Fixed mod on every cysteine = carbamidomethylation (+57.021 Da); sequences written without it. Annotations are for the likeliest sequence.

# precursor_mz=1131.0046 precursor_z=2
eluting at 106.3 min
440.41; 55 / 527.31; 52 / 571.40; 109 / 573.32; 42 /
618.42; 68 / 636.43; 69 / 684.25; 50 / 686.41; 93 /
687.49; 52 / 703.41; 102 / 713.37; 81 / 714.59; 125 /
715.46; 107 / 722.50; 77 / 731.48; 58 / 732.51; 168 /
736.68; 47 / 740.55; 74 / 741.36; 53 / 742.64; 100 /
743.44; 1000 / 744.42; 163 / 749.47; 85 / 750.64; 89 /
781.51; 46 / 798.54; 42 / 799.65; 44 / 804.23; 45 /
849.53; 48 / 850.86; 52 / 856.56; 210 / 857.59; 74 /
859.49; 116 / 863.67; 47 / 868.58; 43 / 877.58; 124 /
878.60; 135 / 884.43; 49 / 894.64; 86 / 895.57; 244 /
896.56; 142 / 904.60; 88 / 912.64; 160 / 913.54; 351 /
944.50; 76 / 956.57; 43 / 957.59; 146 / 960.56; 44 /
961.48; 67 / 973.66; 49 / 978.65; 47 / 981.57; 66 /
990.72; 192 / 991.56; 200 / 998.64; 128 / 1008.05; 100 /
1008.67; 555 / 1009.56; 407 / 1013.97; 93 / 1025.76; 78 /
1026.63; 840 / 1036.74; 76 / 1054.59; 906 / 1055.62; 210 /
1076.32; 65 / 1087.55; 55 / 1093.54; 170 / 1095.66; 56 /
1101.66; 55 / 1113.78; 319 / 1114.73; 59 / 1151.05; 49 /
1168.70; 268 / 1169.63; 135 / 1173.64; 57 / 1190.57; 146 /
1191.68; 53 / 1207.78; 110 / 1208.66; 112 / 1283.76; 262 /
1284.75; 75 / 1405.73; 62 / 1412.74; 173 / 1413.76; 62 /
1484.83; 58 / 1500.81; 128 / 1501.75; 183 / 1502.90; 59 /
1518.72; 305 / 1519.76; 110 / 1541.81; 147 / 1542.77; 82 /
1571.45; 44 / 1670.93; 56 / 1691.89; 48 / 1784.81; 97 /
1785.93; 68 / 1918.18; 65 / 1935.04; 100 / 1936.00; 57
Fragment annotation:
y4	440.41
y5 +M	571.40
y6 +D	686.41
y7 +G	743.44
y8 +I	856.56
y9 +T	957.59
y10 +P	1054.59
y11 +N	1168.70
y12 +D	1283.76
y13 +E	1412.74
y14 +E	1541.81
y15 +E	1670.93
y16 +N	1784.81
y18++ +LE	1013.97
y19++ +Y	1095.66
b7	849.53
b8 +E	978.65
b9 +D	1093.54
b12 +NPT	1405.73
b13 +I	1518.72
b17	1935.04
y10-H2O	1036.74
b5-H2O	573.32
b6-NH3	703.41
b8-H2O	960.56
b8-NH3	961.48
b10-NH3	1190.57
b13-H2O	1500.81
b13-NH3	1501.75
y6 13C	687.49
y7 13C	744.42
y8 13C	857.59
y10 13C	1055.62
y11 13C	1169.63
b10-NH3 13C	1191.68
y12 13C	1284.75
y13 13C	1413.76
b13-NH3 13C	1502.90
b13 13C	1519.76
y14 13C	1542.77
y16 13C	1785.93
b17 13C	1936.00
Peptide: AYLENEEEDNPTIGDMIGDK(+8.01)
Conf.: 0.99
Modifications: a heavy SILAC label on K20; Molecular formula: C88[13C]6H145N21[15N]2O39S; Calculated mass: 2259.9933 Da; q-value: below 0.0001; Species: Staphylococcus aureus; Observed mass: 2259.995 Da; Order taken from the database: L3-E4, G18-K20

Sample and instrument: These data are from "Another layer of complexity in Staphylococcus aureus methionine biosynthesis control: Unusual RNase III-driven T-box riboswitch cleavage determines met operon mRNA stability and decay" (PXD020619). The origin of the sample is Staphylococcus aureus subsp. aureus str. Newman. The protein sample was treated with trypsin for digestion. MS2 fragmentation method: CID. Fragment masses are of low resolution, good to about 0.5 m/z.